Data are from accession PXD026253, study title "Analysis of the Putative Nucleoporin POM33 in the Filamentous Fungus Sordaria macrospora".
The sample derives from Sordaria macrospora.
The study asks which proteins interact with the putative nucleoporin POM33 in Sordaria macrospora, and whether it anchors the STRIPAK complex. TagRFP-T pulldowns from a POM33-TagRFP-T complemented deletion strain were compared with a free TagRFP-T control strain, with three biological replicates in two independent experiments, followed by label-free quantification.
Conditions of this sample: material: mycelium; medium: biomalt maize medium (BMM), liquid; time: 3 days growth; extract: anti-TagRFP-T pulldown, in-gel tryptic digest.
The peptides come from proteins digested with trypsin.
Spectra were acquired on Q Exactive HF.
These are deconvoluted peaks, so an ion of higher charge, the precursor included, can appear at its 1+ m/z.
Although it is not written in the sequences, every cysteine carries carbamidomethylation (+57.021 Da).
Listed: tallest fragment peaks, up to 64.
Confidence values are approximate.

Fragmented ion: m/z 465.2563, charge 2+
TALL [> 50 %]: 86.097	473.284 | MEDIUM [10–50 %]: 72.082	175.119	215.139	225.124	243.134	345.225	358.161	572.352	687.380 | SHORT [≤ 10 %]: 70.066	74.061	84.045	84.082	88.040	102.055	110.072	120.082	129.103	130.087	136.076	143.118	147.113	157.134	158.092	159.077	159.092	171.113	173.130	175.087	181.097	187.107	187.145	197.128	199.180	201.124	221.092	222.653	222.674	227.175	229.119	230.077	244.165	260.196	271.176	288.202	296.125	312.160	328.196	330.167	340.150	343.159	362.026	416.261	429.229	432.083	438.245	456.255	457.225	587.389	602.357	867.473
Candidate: [Formyl]-TLDVGAGLR [85%] or something unlisted [15%]
Modified residues: formylation on the N-terminus; Monoisotopic mass: 928.4978 Da; Error: +0.3 ppm; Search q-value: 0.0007; Organism: Sordaria macrospora; Neutral mass: 928.498 Da; Residues whose order the peaks leave open: T1-L2
Fragment assignments: {"72.082": "imm(V)", "74.061": "imm(T)", "86.097": "imm(L/I)", "88.040": "imm(D)", "102.055": "a1", "143.118": "internal-GL-CO", "158.092": "y1-NH3", "171.113": "internal-GL", "175.119": "y1", "201.124": "internal-LD-CO", "215.139": "a2", "225.124": "b2-H2O", "229.119": "internal-LD", "243.134": "b2", "271.176": "y2-NH3", "288.202": "y2", "328.196": "y3-NH3", "330.167": "a3", "340.150": "b3-H2O", "343.159": "internal-DVGA", "345.225": "y3", "358.161": "b3", "416.261": "y4", "456.255": "precursor-H2O++", "457.225": "b4", "473.284": "y5", "572.352": "y6", "687.380": "y7"}